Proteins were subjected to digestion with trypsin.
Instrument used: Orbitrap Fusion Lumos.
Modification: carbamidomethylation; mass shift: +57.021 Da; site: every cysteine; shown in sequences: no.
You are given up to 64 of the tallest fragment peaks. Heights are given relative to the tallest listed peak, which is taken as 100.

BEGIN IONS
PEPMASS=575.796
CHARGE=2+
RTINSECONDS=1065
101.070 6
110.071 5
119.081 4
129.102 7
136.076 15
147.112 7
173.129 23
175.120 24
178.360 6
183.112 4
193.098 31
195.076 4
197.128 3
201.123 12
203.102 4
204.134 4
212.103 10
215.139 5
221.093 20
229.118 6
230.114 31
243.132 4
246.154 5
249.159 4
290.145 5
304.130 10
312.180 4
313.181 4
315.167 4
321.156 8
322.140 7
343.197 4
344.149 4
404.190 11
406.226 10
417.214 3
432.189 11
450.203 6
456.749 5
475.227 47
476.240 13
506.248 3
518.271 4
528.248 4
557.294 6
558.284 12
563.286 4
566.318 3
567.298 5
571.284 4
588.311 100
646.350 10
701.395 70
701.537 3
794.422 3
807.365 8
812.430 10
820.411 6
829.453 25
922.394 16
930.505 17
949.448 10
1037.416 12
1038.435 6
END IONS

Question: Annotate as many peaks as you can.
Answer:
175.120 y(1)
290.145 y(2)
404.190 y(3)
475.227 y(4)
588.311 y(5)
701.395 y(6)
829.453 y(7)
930.505 y(8)
221.093 b(2)
322.140 b(3)
450.203 b(4)
563.286 b(5)
571.284 y(5)-NH3
812.430 y(7)-NH3
406.226 y(7)-H2O++
456.749 y(8)-H2O++
304.130 b(3)-H2O
432.189 b(4)-H2O
193.098 a(2)
212.103 TQ-H2O internal
230.114 TQ internal
343.197 TQI internal
101.070 imm Q
136.076 imm Y

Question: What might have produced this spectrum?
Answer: GYTQIIANDR
Conf.: 99%

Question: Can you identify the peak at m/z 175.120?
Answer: The ion at m/z 175.120 is y(1), corresponding to the last residue (R), charge 1+.